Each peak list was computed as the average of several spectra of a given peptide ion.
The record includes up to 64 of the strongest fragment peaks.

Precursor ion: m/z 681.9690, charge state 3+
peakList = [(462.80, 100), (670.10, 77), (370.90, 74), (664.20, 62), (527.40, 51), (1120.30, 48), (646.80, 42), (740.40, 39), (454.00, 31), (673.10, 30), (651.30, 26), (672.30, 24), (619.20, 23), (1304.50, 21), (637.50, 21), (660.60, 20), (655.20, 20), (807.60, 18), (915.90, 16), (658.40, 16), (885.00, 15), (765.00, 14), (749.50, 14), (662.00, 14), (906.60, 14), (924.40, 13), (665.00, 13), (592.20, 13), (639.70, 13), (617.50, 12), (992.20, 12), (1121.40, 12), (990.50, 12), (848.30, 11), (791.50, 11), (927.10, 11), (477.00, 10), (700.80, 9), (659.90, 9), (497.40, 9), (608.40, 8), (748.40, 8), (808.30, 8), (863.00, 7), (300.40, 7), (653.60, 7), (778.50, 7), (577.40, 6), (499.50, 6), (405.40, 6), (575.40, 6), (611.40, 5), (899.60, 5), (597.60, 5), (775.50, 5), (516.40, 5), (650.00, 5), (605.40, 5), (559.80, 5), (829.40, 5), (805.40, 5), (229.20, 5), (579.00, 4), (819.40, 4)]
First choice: IDSAEC[Carbamidomethyl]DAEEPSPGPNVTR
Est. probability: 0.90
PTMs: carbamidomethylation on C6; Bonds covered: 10 of 18; Protein match: UBX domain-containing protein 2 (ubx2, O14048); Location: 337-355; Protein's organism: Schizosaccharomyces pombe
Peak labels: y9(2+) (462.80) | y7(2+) (370.90) | y10(2+) (527.40) | b10 (1120.30) | y7 (740.40) | b12 (1304.50) | b17(2+) (885.00) | y14(2+) (765.00) | y9 (924.40) | y11(2+) (592.20) | b10 13C (1121.40) | b7 (791.50) | b15(2+) (778.50) | y17-18(2+) (899.60) | b5 (516.40) | y15(2+) (829.40) | b2 (229.20)

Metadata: The sample under study is from Schizosaccharomyces pombe. Peptide fragmentation: CID. Low-resolution MS/MS; allow 0.5 m/z on fragment masses.